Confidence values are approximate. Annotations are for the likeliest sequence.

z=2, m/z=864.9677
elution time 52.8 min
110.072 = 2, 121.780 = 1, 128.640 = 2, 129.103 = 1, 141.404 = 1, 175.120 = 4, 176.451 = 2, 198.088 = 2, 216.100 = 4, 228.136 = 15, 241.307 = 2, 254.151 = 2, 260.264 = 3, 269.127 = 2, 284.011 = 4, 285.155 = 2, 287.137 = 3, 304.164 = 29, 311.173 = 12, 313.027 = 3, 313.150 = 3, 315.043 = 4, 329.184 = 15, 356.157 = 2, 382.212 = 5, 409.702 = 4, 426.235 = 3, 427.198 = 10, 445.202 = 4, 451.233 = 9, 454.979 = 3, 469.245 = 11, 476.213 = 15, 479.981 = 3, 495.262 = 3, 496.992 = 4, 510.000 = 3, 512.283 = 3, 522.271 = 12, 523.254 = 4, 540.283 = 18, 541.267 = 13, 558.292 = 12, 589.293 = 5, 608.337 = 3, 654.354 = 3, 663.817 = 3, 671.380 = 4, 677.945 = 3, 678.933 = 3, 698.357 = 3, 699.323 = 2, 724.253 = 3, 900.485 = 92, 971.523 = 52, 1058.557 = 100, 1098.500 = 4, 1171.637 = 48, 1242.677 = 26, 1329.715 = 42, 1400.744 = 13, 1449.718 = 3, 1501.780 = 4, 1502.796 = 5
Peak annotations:
1058.557,y10
900.485,y8
971.523,y9
1171.637,y11
1329.715,y13
304.164,y2
1242.677,y12
540.283,b6-H2O
228.136,b2
476.213,y4
329.184,b3
541.267,b6-NH3
1400.744,y14
558.292,b6
311.173,b3-H2O
469.245,b5-H2O
589.293,y5
382.212,b4-H2O
175.120,y1
671.380,b7
216.100,NT internal
287.137,y2-NH3
654.354,b7-NH3
198.088,NT-H2O internal
Peptide call: INTASALSAPTLLGDER
Estimated probability: 99%
PTMs: none | Elemental formula: C73H125N21O27 | Calculated monoisotopic mass: 1727.9054 Da | Error: +8.9 ppm | Bond coverage: 12 of 16 | Protein: Nucleoporin p54 (NUP54, Q7Z3B4) | Position in protein: 118-134 | Taxon: Homo sapiens | Order not fixed by the main ion series: I1-N2, P10-L12, G14-D15

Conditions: The sample analysed here came from Homo sapiens. The method of fragmentation was HCD.